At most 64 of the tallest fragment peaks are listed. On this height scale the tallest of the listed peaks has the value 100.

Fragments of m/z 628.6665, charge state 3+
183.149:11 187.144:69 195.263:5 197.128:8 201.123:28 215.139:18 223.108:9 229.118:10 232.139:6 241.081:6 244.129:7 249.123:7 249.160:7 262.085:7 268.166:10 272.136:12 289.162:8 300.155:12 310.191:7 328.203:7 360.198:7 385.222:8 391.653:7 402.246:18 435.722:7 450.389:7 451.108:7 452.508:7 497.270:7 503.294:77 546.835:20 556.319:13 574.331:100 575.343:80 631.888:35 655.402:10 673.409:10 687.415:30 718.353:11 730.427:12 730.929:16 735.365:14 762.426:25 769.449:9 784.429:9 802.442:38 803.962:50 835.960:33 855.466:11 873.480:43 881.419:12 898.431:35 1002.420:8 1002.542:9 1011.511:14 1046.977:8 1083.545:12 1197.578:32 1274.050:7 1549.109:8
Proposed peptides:
1. DKLYQSYLADLATLNR	very strong, 99%
PTMs: none
Formula: C84H134N22O27
Monoisotopic mass: 1882.9789 Da
Error: -0.6 ppm
Explained intensity: 55%
Cleavages seen: 10 of 15
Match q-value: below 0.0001
Source protein: Carboxyl-terminal protease (prc, Q8KDJ6)
Protein's organism: Chlorobaculum tepidum
Order not shown by the fragments: D1-K2, L3-S6, N15-R16
Ion assignments:
183.149 11 ?
187.144 69 TL-CO internal
195.263 5 ?
197.128 8 TL-H2O internal
201.123 28 DL-CO internal
215.139 18 TL internal
223.108 9 ?
229.118 10 DL internal
232.139 6 ?
241.081 6 ?
244.129 7 b2
249.123 7 ?
249.160 7 ?
262.085 7 ?
268.166 10 ?
272.136 12 y2-NH3
289.162 8 y2
300.155 12 LAD internal
310.191 7 ?
328.203 7 ?
360.198 7 ?
385.222 8 y3-NH3
391.653 7 ?
402.246 18 y3
435.722 7 ?
450.389 7 ?
451.108 7 ?
452.508 7 ?
497.270 7 ?
503.294 77 y4
546.835 20 ?
556.319 13 y5-H2O
574.331 100 y5
575.343 80 ?
631.888 35 ?
655.402 10 ?
673.409 10 ?
687.415 30 y6
718.353 11 ?
730.427 12 ?
730.929 16 ?
735.365 14 b6
762.426 25 ?
769.449 9 ?
784.429 9 y7-H2O
802.442 38 y7
803.962 50 ?
835.960 33 ?
855.466 11 y8-H2O
873.480 43 y8
881.419 12 ?
898.431 35 b7
1002.420 8 ?
1002.542 9 ?
1011.511 14 b8
1046.977 8 ?
1083.545 12 ?
1197.578 32 b10
1274.050 7 ?
1549.109 8 ?

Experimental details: Sample origin: Chlorobaculum tepidum TLS. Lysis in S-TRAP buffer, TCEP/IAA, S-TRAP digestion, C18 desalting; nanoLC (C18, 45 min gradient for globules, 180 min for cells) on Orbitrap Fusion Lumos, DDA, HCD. Sample details: material: whole cell lysate; time: 40 hours post incubation. Protein digestion was performed with trypsin. The peptide ions were fragmented by HCD.